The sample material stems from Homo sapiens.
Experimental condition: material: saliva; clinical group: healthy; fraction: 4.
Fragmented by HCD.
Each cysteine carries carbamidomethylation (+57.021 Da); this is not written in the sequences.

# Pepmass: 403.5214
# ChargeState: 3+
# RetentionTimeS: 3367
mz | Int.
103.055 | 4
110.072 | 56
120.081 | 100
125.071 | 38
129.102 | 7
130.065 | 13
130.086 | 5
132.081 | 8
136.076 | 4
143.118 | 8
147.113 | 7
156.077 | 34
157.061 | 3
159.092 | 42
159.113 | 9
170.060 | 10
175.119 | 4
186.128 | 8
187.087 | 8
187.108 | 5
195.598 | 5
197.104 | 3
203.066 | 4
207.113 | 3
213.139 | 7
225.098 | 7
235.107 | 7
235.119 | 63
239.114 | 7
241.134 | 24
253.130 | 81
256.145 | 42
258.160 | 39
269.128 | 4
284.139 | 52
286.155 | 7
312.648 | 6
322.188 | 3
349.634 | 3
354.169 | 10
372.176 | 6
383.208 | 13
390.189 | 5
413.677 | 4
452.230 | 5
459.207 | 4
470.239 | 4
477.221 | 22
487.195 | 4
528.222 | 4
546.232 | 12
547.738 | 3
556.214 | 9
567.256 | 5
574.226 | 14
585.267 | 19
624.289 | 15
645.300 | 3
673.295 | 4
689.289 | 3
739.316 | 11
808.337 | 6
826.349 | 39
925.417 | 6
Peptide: PWVSDFSHPH
Conf.: near certain
PTMs: none; Precursor mass error: +1.1 ppm; Intensity explained: 76%; Cleavages seen: 8 of 9; From protein: Cytosolic non-specific dipeptidase (CNDP2, Q96KP4); Location: 384-393; Protein's organism: Homo sapiens
Marked peaks:
- y1+, 156.077
- y2+, 253.130
- y3+, 390.189
- y3++, 195.598
- y4+, 477.221
- y4++, 239.114
- y5+, 624.289
- y5++, 312.648
- y6+, 739.316
- y7+, 826.349
- y7++, 413.677
- y8+, 925.417
- b2+, 284.139
- b3+, 383.208
- b4+, 470.239
- b5+, 585.267
- y2-H2O+, 235.119
- y3-H2O+, 372.176
- y4-H2O+, 459.207
- y7-H2O+, 808.337
- b4-H2O+, 452.230
- b5-H2O+, 567.256
- a2+, 256.145
- int(VS-CO), 159.113
- int(VS), 187.108
- int(SH-CO), 197.104
- int(SD), 203.066
- int(FS-CO), 207.113
- int(SH), 225.098
- int(FS), 235.107
- int(WV-CO), 258.160
- int(WV), 286.155
- int(DFSH), 487.195
- imm. H, 110.072
- imm. F, 120.081
- imm. W, 159.092